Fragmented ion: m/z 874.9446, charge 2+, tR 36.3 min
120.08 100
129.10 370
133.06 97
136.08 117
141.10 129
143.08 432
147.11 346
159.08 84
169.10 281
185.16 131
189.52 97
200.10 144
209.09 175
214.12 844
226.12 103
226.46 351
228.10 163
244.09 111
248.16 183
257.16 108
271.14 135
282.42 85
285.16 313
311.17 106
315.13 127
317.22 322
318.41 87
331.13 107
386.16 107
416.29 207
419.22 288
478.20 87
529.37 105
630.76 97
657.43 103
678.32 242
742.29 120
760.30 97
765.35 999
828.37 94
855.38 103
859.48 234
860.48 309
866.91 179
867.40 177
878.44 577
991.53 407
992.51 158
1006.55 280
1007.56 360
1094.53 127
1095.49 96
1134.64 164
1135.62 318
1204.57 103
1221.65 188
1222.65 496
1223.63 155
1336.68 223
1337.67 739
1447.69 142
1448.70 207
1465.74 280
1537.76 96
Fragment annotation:
120.08	immonium F
129.10	y(1)-H2O
143.08	b(2)
147.11	y(1)
214.12	b(3)
257.16	a(4)
271.14	int(AAQ)
285.16	b(4)
315.13	int(AQD)
317.22	y(3)
331.13	int(QDS)
416.29	y(4)
529.37	y(5)
657.43	y(6)
859.48	y(8)
1006.55	y(9)
1221.65	y(12)
1336.68	y(13)
1447.69	y(14)-NH3
1448.70	y(14)-NH3 isotope
First choice: AAAAQDSGAFSDQIVGIK
Confidence: almost certain
Calculated mass: 1747.8741 Da
Precursor neutral mass: 1747.875 Da

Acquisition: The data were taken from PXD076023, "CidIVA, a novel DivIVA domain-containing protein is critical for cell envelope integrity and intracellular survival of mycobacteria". The study examines the function of DivIVA-domain proteins of Mycobacterium smegmatis, here the interaction partners of Msm5083 in lipid biogenesis. Anti-FLAG immunoprecipitates from a strain expressing 3XFLAG-tagged Msm5083 and from a control strain carrying the empty 3XFLAG vector, both grown 12 h, were compared in four biological replicates each. Digest: trypsin. The spectra come from orbitrap, and fragmentation was by HCD.